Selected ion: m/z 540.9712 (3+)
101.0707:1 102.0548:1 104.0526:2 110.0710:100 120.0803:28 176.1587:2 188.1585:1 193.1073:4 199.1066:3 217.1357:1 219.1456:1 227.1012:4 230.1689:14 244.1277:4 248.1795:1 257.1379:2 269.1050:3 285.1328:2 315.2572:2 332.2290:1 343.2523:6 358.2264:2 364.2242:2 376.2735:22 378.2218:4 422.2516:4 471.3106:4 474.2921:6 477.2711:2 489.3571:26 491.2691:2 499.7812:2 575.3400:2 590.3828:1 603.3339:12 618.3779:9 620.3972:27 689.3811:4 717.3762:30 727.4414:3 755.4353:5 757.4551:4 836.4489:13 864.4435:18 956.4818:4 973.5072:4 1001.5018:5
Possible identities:
#1 (tmt)-LMENFHMIK(tmt) (0.99)
Mods: a TMT 6/10/11-plex tag on the N-terminus and a TMT 6/10/11-plex tag on K9; Molecular formula: C68[13C]8H123N15[15N]2O17S2; Precursor mass error: -1.0 ppm; Explained intensity: 83%; Precursor neutral mass: 1619.892 Da; Order not shown by the fragments: none
Interpreted peaks:
- 102.05: immonium E
- 104.05: immonium M
- 110.07: immonium H
- 120.08: immonium F
- 230.17: whole tag
- 257.14: internal-FH-CO
- 269.11: internal-HM
- 285.13: internal-FH
- 315.26: a1
- 343.25: b1
- 376.27: y1
- 474.29: b2
- 489.36: y2
- 575.34: a3
- 603.33: b3
- 620.40: y3
- 689.38: a4
- 717.38: b4
- 757.46: y4
- 836.45: a5
- 864.44: b5
- 973.51: a6
- 1001.50: b6

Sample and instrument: Species sampled: Nematostella vectensis. The sample: material: decellularized mesoglea (extracellular matrix). The protease here was trypsin. The mass spectrometer was Q Exactive.